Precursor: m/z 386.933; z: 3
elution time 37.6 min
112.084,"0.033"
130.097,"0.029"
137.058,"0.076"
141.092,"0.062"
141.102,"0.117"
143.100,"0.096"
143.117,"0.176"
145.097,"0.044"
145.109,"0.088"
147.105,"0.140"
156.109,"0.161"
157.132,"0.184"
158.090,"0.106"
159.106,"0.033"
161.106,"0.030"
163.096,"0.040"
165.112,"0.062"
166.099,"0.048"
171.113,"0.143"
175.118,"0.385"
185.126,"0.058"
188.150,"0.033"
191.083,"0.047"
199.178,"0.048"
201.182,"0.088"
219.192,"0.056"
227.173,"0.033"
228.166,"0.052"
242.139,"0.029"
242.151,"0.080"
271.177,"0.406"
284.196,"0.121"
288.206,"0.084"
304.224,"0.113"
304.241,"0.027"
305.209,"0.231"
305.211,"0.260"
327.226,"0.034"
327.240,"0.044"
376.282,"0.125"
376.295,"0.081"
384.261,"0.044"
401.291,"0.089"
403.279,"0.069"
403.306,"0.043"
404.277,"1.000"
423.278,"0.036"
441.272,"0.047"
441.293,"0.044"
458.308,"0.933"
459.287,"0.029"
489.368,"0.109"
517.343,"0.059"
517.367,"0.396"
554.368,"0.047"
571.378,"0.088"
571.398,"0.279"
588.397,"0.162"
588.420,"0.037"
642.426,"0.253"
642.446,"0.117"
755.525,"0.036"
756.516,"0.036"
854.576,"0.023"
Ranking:
#1 (itraq8)-VLAIGILR | 99%
Elemental formula: C47[13C]7H99N14[15N]O12
Intensity explained: 65%
Bond coverage: 7 of 7
Protein match: IMP cyclohydrolase (purO, A0A097QVQ0)
Residues: 177-184
Taxon: Thermococcus eurythermalis
Measured neutral mass: 1157.777 Da
Fragment ions:
404.277  b1
458.308  y4
271.177  y2-NH3
517.367  b2
175.118  y1
571.398  y5
305.211  tag ion
642.426  y6
143.117  int(IG-CO)
588.397  b3
171.113  int(IG)
376.282  a1
284.196  int(IGI)
489.368  a2
158.090  y1-NH3
401.291  y3
288.206  y2
242.151  int(AIG)
554.368  y5-NH3
384.261  y3-NH3
755.525  y7

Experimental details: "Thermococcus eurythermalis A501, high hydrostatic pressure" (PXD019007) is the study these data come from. The specimen is from Thermococcus eurythermalis. Recorded for this sample: strain: A501; material: cells; medium: Thermococcales rich medium; genome: CP008887-CP008888. Proteolysis: trypsin. MS/MS acquired on TripleTOF 5600.